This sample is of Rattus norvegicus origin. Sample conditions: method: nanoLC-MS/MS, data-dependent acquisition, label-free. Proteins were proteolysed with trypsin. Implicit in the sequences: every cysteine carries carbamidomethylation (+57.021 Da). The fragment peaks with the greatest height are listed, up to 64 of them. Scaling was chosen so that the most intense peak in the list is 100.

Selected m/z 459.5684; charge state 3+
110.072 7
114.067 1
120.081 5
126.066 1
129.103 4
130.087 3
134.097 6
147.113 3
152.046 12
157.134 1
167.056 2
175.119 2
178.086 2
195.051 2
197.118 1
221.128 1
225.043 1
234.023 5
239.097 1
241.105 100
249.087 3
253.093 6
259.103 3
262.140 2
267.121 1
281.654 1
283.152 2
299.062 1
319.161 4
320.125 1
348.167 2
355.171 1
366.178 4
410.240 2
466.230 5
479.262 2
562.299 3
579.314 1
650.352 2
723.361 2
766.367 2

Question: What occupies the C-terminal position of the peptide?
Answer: The residue is lysine (K).

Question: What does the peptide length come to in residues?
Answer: 12 residues long.

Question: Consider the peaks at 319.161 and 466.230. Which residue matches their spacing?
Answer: The separation is 147.069, consistent with phenylalanine (F) at residue mass 147.068.

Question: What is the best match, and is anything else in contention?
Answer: HDLLTM[Oxidation]AIFGDK
Match confidence: near certain

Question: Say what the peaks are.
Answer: 147.113 is y(1), 262.140 is y(2), 319.161 is y(3), 466.230 is y(4), 579.314 is y(5), 650.352 is y(6), 253.093 is b(2), 366.178 is b(3), 479.262 is b(4), 129.103 is y(1)-H2O, 130.087 is y(1)-NH3, 348.167 is b(3)-H2O, 562.299 is b(5)-H2O, 281.654 is b(5)-H2O++, 355.171 is b(6)-H2O++, 320.125 is internal TM[Oxidation]A, 110.072 is Imm-H, 120.081 is Imm-F

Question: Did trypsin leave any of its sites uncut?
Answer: None.